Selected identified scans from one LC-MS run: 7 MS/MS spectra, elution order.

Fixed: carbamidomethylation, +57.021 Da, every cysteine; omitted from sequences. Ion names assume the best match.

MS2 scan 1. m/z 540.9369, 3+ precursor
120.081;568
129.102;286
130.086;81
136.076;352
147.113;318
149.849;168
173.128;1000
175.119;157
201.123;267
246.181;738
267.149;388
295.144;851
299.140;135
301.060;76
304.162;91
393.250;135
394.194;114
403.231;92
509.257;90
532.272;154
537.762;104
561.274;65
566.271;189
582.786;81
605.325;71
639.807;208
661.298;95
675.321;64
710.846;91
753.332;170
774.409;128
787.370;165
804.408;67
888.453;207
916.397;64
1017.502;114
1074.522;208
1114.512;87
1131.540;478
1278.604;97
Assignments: 120.081 is imm. F, 173.128 is a2, 175.119 is y1, 201.123 is b2, 304.162 is y2, 403.231 is y3, 509.257 is y7 2+, 532.272 is y4, 537.762 is y8 2+, 566.271 is y9 2+, 639.807 is y10 2+, 675.321 is y11 2+, 710.846 is y12 2+, 774.409 is y5, 888.453 is y6, 1017.502 is y7, 1074.522 is y8, 1114.512 is y9-NH3, 1131.540 is y9, 1278.604 is y10
Candidate peptides: {"TVAAFGGENK[GG]EVER": "99%"}
Chemical formula: C68H109N21O25; Mass error: -0.9 ppm; Precursor neutral mass: 1619.789 Da; Order not shown by the fragments: T1-V2

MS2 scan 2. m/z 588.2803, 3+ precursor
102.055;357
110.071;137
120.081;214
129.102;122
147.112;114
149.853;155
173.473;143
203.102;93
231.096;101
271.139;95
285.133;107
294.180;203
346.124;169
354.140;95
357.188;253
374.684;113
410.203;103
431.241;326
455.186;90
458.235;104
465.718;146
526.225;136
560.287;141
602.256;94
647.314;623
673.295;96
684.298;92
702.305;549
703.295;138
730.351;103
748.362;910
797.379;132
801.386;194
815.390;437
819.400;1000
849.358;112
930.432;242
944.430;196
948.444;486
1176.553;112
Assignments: 102.055 is imm. E, 110.071 is imm. H, 120.081 is imm. F, 129.102 is y1-H2O, 147.112 is y1, 203.102 is int. TE-CO, 231.096 is int. TE, 285.133 is int. HF, 294.180 is y2, 346.124 is int. TED, 354.140 is int. SEH, 357.188 is b2, 374.684 is y6 2+, 410.203 is y7 2+, 431.241 is y3, 455.186 is int. TSEH, 458.235 is b3, 465.718 is y8-H2O 2+, 560.287 is y4, 647.314 is y5, 684.298 is b5-H2O, 702.305 is b5, 730.351 is y6-H2O, 748.362 is y6, 797.379 is b6-H2O, 801.386 is y7-H2O, 815.390 is b6, 819.400 is y7, 930.432 is y8-H2O, 944.430 is b7, 948.444 is y8, 1176.553 is y10
Candidate peptides: {"NK[GG]TEDLEATSEHFK": "98%"}
Chemical formula: C74H115N21O29; Mass error: +1.2 ppm; Precursor neutral mass: 1761.819 Da; Order not shown by the fragments: N1-K2

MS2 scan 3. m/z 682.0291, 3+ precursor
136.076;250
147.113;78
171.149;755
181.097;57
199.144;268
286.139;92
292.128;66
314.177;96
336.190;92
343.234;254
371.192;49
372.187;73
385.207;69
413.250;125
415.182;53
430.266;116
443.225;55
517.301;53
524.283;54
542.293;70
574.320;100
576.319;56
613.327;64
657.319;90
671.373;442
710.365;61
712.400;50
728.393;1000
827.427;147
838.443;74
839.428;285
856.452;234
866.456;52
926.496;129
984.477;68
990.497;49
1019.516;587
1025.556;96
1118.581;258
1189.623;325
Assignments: 136.076 is imm. Y, 147.113 is y1, 171.149 is a2, 199.144 is b2, 286.139 is int. DGL, 292.128 is int. YQ, 336.190 is y7 2+, 343.234 is y3, 371.192 is b4, 372.187 is int. EK[GG], 385.207 is int. VDGL, 413.250 is int. K[GG]AV, 415.182 is int. DGLE, 430.266 is y4, 443.225 is int. EK[GG]A, 517.301 is y5, 542.293 is int. GLEK[GG], 574.320 is y6, 671.373 is y7, 728.393 is y8, 839.428 is y9-NH3, 856.452 is y9, 926.496 is b8, 1019.516 is y10, 1025.556 is b9, 1118.581 is y11, 1189.623 is y12
Candidate peptides: {"VVDGLEK[GG]AVYQGPGSSPVK": "99%"}
Chemical formula: C90H146N24O30; Mass error: +0.9 ppm; Precursor neutral mass: 2043.065 Da; Order not shown by the fragments: D3-G4, L5-K7, P17-V18

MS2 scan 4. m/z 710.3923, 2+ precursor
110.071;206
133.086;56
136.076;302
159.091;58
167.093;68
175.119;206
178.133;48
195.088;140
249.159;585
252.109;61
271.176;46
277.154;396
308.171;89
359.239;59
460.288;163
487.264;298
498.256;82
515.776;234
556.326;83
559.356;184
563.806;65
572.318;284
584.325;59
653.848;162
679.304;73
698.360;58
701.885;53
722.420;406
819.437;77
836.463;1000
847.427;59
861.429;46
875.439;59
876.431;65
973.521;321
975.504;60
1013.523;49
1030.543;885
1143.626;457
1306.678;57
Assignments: 110.071 is imm. H, 136.076 is imm. Y, 167.093 is int. GH-CO, 175.119 is y1, 195.088 is int. GH, 249.159 is a2, 252.109 is int. HN, 271.176 is y2-NH3, 277.154 is b2, 308.171 is int. LGH, 359.239 is y3, 460.288 is y4, 487.264 is y8 2+, 515.776 is y9 2+, 556.326 is a5, 559.356 is y5, 563.806 is y10-NH3 2+, 572.318 is y10 2+, 584.325 is b5, 653.848 is y11 2+, 698.360 is b6, 722.420 is y6, 819.437 is y7-NH3, 836.463 is y7, 861.429 is b7, 973.521 is y8, 1013.523 is y9-NH3, 1030.543 is y9, 1143.626 is y10, 1306.678 is y11
Candidate peptides: {"LYLGHNYVTAIR": "99%"}
Chemical formula: C66H102N18O17; Mass error: +2.1 ppm; Precursor neutral mass: 1418.770 Da; Order not shown by the fragments: A10-I11

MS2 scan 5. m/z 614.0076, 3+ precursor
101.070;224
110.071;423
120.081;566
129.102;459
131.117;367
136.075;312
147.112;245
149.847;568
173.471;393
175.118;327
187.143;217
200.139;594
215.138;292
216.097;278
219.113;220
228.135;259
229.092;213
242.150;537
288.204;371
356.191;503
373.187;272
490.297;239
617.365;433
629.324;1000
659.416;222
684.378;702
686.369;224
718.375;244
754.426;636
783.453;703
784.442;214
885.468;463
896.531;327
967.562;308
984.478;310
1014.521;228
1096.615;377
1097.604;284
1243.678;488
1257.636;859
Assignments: 101.070 is imm. Q, 110.071 is imm. H, 120.081 is imm. F, 129.102 is y1-H2O, 147.112 is y1, 242.150 is b2, 356.191 is b3, 490.297 is y3, 684.378 is y5, 686.369 is y11 2+, 783.453 is y6, 896.531 is y7, 967.562 is y8, 1096.615 is y9, 1243.678 is y10
Candidate peptides: {"IQNIQFEAIVGHK[GG]TK": "99%"}
Chemical formula: C82H134N24O24; Mass error: +0.4 ppm; Precursor neutral mass: 1839.001 Da; Order not shown by the fragments: I1-Q2, G11-H12, K13-T14

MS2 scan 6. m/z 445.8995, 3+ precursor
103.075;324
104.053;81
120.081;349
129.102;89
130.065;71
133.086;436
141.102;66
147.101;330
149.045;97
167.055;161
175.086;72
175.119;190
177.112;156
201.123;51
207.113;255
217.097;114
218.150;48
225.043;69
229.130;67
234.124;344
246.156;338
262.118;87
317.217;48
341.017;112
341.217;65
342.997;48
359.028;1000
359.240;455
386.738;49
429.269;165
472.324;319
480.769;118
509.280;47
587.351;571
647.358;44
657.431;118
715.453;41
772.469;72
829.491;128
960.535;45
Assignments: 104.053 is imm. M, 120.081 is imm. F, 175.119 is y1, 229.130 is y2-NH3, 234.124 is a2, 246.156 is y2, 262.118 is b2, 359.240 is y3, 472.324 is y4, 480.769 is y7 2+, 509.280 is y8 2+, 587.351 is y5, 829.491 is y6, 960.535 is y7
Candidate peptides: {"NFGGMK[GG]DLIAR": "99%"}
Chemical formula: C57H94N18O17S; Mass error: +0.1 ppm; Precursor neutral mass: 1334.677 Da; Order not shown by the fragments: N1-F2

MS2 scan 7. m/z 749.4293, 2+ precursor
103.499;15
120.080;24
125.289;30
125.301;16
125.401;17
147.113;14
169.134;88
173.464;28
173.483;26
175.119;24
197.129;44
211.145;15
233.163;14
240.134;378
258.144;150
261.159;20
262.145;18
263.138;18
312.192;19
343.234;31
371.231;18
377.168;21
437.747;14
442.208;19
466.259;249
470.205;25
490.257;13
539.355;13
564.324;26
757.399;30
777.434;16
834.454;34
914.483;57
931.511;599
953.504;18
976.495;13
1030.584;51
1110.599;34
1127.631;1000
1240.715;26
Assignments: 120.080 is imm. F, 169.134 is int. PV-CO, 175.119 is y1, 197.129 is int. PV, 211.145 is int. LP, 240.134 is b3-H2O, 258.144 is b3, 343.234 is a4, 371.231 is b4, 466.259 is y7 2+, 564.324 is y9 2+, 757.399 is int. PGK[GG]NFV, 777.434 is y5, 834.454 is y6, 914.483 is y7-NH3, 931.511 is y7, 1030.584 is y8, 1110.599 is y9-NH3, 1127.631 is y9, 1240.715 is y10
Candidate peptides: {"GSLLPVPGK[GG]NFVR": "99%"}
Chemical formula: C68H112N20O18; Mass error: -1.5 ppm; Precursor neutral mass: 1496.844 Da; Order not shown by the fragments: G1-L3, K9-V12

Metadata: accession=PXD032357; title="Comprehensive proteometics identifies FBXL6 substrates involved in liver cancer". Organism of origin: Mus musculus. The study asks how FBXL6 overexpression in hepatocytes drives hepatocellular carcinoma by profiling ubiquitinated proteins. Liver tissues were compared: normal liver, tumour-adjacent tissue and HCC tumours from Fbxl6 LSL;Alb-Cre and Alb-Cre mice, with two replicates per tissue group. Sample conditions: material: liver tissue; health: normal tissue. Enzyme used for proteolysis: trypsin. The fragmentation method was HCD, and the measurements were made on Orbitrap Fusion.